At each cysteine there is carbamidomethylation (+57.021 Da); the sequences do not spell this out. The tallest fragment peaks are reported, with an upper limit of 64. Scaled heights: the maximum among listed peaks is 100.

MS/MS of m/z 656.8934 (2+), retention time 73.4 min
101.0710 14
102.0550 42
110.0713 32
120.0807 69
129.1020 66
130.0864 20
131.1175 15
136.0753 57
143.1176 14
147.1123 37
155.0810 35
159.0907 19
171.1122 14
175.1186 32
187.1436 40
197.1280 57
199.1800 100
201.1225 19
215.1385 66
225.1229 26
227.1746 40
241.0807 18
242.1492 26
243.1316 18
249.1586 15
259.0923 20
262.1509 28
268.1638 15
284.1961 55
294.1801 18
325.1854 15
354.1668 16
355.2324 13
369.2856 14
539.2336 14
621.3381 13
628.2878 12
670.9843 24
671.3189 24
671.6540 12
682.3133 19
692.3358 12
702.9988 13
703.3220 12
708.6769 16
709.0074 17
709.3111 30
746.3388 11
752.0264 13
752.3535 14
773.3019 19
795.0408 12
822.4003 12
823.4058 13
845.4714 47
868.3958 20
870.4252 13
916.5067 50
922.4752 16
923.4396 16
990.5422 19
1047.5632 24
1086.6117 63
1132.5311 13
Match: IIGLAGSIEQIAK
Assignment confidence: good, 90%
Calculated mass: 1311.7762 Da
Intensity explained: 35%
Bonds covered: 5 of 12
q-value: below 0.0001
Source protein: Thioredoxin domain-containing protein (100122150, A0A7M7GFM3)
Position in protein: 180-192
Organism: Nasonia vitripennis
Neutral mass: 1311.772 Da
Order not fixed by the main ion series: G6-A12
What each peak is:
ion	m/z
imm. Q	101.0710
imm. E	102.0550
y1-H2O	129.1020
y1-NH3	130.0864
y1	147.1123
a2	199.1800
y2-NH3	201.1225
b2	227.1746
internal-GLA	242.1492
b3	284.1961
internal-IGLA	355.2324
y8	845.4714
y9	916.5067
y11	1086.6117
Probable co-eluting peptide: DVTHTQWITISM[Oxidation]FGCR/3 at m/z 656.64, with y1 175.1186, y4 539.2336, b6 682.3133, y6 773.3019, b7 868.3958

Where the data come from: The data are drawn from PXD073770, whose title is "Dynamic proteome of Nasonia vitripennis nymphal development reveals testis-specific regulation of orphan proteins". Taxonomy: Nasonia vitripennis. Proteomic profiling of heads, legs and testes of Nasonia vitripennis males across four successive pupal stages (white, red-eyed white, bicolor, black nymph), with a focus on testis differentiation. Each tissue and stage was sampled as three independent pools of 64 wasps. The digesting enzyme was trypsin. The measurements were made on Q Exactive HF.